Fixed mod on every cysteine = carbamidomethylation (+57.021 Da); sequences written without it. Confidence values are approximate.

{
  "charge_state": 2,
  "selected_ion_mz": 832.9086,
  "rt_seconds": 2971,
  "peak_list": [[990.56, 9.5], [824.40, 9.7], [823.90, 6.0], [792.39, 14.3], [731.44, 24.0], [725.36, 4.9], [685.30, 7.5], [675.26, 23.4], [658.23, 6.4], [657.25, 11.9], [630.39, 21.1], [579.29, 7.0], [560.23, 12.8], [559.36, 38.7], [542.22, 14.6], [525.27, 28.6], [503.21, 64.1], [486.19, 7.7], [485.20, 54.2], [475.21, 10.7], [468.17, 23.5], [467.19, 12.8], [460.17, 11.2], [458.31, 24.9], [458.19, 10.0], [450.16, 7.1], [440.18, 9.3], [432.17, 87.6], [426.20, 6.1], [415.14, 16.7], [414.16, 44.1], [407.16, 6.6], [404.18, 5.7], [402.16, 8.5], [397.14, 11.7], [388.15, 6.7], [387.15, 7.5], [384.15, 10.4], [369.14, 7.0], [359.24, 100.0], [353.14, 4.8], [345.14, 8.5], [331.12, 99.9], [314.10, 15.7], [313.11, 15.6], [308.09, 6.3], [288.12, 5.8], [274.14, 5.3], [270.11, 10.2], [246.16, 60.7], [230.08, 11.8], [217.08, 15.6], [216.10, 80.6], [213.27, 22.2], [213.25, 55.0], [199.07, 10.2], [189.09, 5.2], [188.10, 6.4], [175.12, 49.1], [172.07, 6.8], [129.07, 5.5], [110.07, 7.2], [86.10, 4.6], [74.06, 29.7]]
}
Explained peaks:
ion	m/z
a1	74.06
immonium L/I	86.10
internal-AG	129.07
y1	175.12
a2	188.10
internal-DT-CO	189.09
b2-NH3	199.07
b2	216.10
internal-DT	217.08
internal-ND	230.08
y2	246.16
internal-DTA-H2O	270.11
internal-TTA	274.14
internal-DTA	288.12
b3-H2O	313.11
b3-NH3	314.10
b3	331.12
internal-DTAG	345.14
y3	359.24
internal-NDTA	402.16
a4	404.18
b4-H2O	414.16
b4-NH3	415.14
b4	432.17
y4	458.31
a5	475.21
b5-H2O	485.20
b5-NH3	486.19
b5	503.21
b6-H2O	542.22
y5	559.36
b6	560.23
y6	630.39
b7-H2O	657.25
b7-NH3	658.23
b7	675.26
y15++	725.36
y7	731.44
parent-H2O++	823.90
parent-NH3++	824.40
y10	990.56
Sequence: TNDTAGDGTTTATVLAR (0.99)
Formula: C66H113N21O29 | Calculated mass: 1663.8013 Da | Precursor mass error: +0.8 ppm | Backbone bonds with an ion: 13 of 16 | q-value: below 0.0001 | Protein match: Hsp60-like protein (CNAG_03891, J9VJ21) | Taxon: Cryptococcus neoformans | Order not fixed by the main ion series: T1-N2, G8-T10

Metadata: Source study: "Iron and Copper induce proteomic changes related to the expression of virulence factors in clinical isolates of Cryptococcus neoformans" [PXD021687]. The origin of the sample is Cryptococcus neoformans VNI. Sample details: strain: clinical isolate 2807 (VNI); material: cytoplasmic protein extract of yeast cells; medium: minimal medium. For digestion, trypsin was used. Mass spectrometer: Q Exactive HF.